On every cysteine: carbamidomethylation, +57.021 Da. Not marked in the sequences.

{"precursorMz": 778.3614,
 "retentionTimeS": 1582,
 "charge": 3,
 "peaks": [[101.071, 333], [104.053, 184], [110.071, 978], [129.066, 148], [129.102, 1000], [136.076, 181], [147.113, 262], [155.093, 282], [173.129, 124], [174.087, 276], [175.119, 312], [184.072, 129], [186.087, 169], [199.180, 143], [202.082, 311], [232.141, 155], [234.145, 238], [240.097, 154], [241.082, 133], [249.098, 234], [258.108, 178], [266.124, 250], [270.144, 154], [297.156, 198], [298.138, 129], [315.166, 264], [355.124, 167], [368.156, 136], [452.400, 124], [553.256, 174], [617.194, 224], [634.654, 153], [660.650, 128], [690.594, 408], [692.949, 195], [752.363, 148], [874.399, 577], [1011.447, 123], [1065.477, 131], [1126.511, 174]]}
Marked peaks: 147.113 [y1] | 234.145 [y2] | 1065.477 [y10] | 266.124 [b2] | 553.256 [b5] | 129.102 [y1-H2O] | 249.098 [b2-NH3] | 355.124 [int GD(-18.01)EA] | 101.071 [immonium Q] | 104.053 [immonium M] | 110.071 [immonium H] | 136.076 [immonium Y]
Top hit: HQGVMVGMGQKDSYVGD(-18.01)EAQSK
Confidence in the match: 25%
Not ruled out: HQGVMVGMGQKDS(-18.01)YVGDEAQSK - 10%
The site of the modification is ambiguous.
Measured neutral mass: 2332.062 Da

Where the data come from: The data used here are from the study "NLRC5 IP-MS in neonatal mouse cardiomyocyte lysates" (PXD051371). Organism(s): Mus musculus. Protease for the digest: trypsin. Precursors were fragmented using HCD; instrument: Q Exactive HF.